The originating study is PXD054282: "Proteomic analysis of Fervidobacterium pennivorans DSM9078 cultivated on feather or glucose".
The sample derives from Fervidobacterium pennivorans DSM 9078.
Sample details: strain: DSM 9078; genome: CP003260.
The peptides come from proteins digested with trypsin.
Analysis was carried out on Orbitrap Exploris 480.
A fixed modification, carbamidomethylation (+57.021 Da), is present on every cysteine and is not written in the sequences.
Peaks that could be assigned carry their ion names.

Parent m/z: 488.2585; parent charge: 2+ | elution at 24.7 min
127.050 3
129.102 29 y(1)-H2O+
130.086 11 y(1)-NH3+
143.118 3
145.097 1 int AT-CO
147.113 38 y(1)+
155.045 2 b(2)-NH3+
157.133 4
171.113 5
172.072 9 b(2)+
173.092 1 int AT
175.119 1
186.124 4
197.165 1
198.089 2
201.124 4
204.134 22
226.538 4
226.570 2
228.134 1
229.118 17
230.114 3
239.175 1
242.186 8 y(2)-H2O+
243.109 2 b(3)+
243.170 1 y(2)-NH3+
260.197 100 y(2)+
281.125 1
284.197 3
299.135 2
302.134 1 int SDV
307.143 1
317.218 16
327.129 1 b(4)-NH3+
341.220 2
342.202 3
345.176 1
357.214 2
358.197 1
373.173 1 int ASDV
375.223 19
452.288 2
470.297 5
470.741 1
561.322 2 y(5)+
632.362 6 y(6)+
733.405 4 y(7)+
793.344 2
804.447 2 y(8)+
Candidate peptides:
* GNATASDVLK (confidence 0.85)
* GNATASVDLK (confidence 0.15)
Two adjacent residues could be the other way round.
Modified residues: none; Formula: C40H70N12O16; Calculated mass: 974.5033 Da; Error: -0.8 ppm; Explained intensity: 61%; Bond coverage: 6 of 9; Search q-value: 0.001; Source protein: UDP-N-acetylenolpyruvoylglucosamine reductase (murB, H9UBK7); Residues: 279-288; Taxon: Fervidobacterium pennivorans; Measured neutral mass: 974.502 Da; Order not shown by the fragments: G1-N2, S6-V8